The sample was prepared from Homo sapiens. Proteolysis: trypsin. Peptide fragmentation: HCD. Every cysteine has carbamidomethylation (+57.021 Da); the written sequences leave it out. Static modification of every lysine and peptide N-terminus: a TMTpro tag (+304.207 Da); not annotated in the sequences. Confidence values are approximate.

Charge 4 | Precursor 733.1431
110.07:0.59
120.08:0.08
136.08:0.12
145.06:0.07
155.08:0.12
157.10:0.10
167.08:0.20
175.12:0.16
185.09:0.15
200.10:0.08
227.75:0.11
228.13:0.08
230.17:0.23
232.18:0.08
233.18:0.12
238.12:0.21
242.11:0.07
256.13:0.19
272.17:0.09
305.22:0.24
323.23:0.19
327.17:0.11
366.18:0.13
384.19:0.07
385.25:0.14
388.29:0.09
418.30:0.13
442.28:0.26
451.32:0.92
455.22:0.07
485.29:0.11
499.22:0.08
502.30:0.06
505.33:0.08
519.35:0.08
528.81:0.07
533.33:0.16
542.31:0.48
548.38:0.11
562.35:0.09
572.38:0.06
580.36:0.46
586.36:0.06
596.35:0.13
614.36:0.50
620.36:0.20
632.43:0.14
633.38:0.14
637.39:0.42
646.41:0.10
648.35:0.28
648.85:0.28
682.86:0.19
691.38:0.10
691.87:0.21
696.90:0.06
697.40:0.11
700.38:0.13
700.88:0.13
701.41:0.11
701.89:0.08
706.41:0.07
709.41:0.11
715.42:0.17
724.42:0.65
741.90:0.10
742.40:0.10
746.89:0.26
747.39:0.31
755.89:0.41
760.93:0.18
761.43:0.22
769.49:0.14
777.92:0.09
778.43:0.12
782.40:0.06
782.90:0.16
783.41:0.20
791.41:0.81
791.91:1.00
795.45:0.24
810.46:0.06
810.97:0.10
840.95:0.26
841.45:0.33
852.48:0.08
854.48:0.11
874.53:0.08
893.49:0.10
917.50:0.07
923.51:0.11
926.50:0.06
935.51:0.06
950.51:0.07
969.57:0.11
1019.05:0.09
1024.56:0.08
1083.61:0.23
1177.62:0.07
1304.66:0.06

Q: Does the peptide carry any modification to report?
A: No reportable modification.

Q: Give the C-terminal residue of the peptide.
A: Lysine, symbol K.

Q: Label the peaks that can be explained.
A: 451.32 [y1], 580.36 [y2], 637.39 [y3], 724.42 [y4], 795.45 [y5], 923.51 [y7], 418.30 [b1], 519.35 [b2], 632.43 [b3], 769.49 [b4], 385.25 [b4(2+)], 969.57 [b6], 485.29 [b6(2+)], 1083.61 [b7], 542.31 [b7(2+)], 648.35 [b9(2+)], 691.87 [b10(2+)], 755.89 [b11(2+)], 791.41 [b12(2+)], 840.95 [b13(2+)], 562.35 [y2-H2O], 620.36 [y3-NH3], 706.41 [y4-H2O], 778.43 [y5-NH3], 682.86 [b10-H2O(2+)], 746.89 [b11-H2O(2+)], 747.39 [b11-NH3(2+)], 782.40 [b12-H2O(2+)], 782.90 [b12-NH3(2+)], 145.06 [internal SG], 157.10 [internal PS-CO], 167.08 [internal PS-H2O], 185.09 [internal PS], 200.10 [internal QA], 238.12 [internal PSA-H2O], 256.13 [internal PSA], 327.17 [internal PSAA], 384.19 [internal PSAAG], 455.22 [internal PSAAGA], 499.22 [internal PDSQA], 110.07 [imm H], 305.22 [intact tag], 648.85 [b9(2+) M+1], 783.41 [b12-NH3(2+) M+1], 791.91 [b12(2+) M+1], 841.45 [b13(2+) M+1]

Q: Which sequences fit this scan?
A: LTIHAENPDSQAVPSAAGAASGEK
Est. probability: 99%

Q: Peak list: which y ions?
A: y1, y2, y3, y4, y5 and y7.

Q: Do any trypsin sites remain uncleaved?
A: Missed sites: 0.